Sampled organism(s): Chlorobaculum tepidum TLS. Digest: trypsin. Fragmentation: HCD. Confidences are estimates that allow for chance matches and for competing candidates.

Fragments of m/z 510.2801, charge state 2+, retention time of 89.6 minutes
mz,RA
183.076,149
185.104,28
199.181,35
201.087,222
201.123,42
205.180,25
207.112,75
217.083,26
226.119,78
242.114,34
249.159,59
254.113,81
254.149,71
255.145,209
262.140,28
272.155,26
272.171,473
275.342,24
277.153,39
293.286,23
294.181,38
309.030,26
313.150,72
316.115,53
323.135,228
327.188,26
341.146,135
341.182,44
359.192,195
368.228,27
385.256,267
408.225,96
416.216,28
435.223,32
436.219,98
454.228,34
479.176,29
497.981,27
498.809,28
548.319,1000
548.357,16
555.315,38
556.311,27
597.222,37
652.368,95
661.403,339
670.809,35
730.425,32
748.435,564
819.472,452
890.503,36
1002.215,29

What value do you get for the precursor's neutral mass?
The m/z less the proton mass (1.00728), all multiplied by 2, is 1018.546 Da.

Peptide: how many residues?
Residue count: 9.

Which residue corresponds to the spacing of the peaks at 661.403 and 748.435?
Delta = 87.032; match: serine (S) (residue mass 87.032).

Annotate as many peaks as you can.
548.32: y4
748.44: y6
272.17: y2
819.47: y7
661.40: y5
385.26: y3
201.09: b2
255.15: y2-17
183.08: b2-18
341.15: b4-18
254.11: b3-18
249.16: LY-28 internal
201.12: SL internal
277.15: LY internal
890.50: y8
454.23: b5-18
435.22: ASLY internal
730.43: y6-18
368.23: y3-17

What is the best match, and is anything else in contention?
EAASLYIPR
Posterior probability: 99%

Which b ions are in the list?
b2.

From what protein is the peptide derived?
Methylenetetrahydrofolate dehydrogenase (mtd, Q8KEH0), residues 264 to 272.

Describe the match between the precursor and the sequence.
Calc. m/z 510.2796, error +0.9 ppm.